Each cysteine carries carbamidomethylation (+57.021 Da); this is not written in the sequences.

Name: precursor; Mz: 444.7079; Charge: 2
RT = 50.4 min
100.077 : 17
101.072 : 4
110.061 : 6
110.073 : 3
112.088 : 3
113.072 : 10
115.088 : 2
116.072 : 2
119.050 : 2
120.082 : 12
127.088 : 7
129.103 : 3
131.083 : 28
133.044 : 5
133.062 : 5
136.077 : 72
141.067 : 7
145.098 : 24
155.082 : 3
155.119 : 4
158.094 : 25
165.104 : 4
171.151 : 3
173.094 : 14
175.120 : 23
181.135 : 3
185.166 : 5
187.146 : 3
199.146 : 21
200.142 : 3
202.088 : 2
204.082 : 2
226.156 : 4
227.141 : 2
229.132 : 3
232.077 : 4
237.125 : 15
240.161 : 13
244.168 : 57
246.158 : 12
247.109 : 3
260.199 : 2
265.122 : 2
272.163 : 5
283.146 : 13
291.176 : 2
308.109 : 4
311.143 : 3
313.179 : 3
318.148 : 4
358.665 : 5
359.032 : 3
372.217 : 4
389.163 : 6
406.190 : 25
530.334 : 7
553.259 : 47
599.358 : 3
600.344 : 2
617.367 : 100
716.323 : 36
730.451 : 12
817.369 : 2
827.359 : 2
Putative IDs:
  ATYFCAR	very strong, 99%
Theoretical neutral mass: 887.3960 Da
Observed mass: 887.401 Da
Order not shown by the fragments: none
Matched peaks: 112.088: Imm-R-NH3; 120.082: Imm-F; 133.044: Imm-C(cam); 136.077: Imm-Y; 145.098: a2; 155.082: b2-H2O; 158.094: y1-NH3; 173.094: b2; 175.120: y1; 204.082: internal CA-CO; 229.132: y2-NH3; 232.077: internal CA; 237.125: internal TY-CO; 246.158: y2; 247.109: internal TY-H2O; 265.122: internal TY; 283.146: internal YF-CO; 308.109: internal FC; 311.143: internal YF; 318.148: b3-H2O; 358.665: y5++; 389.163: y3-NH3; 406.190: y3; 553.259: y4; 716.323: y5; 817.369: y6

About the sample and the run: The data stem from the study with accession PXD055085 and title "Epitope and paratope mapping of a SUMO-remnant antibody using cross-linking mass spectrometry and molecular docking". Derived from Oryctolagus sp. 'Rabbit_OD'. Sample conditions: material: purified SUMO-remnant antibody; treatment: cross-linked with NQTGG peptide (DSS). Proteins were cut into peptides with trypsin.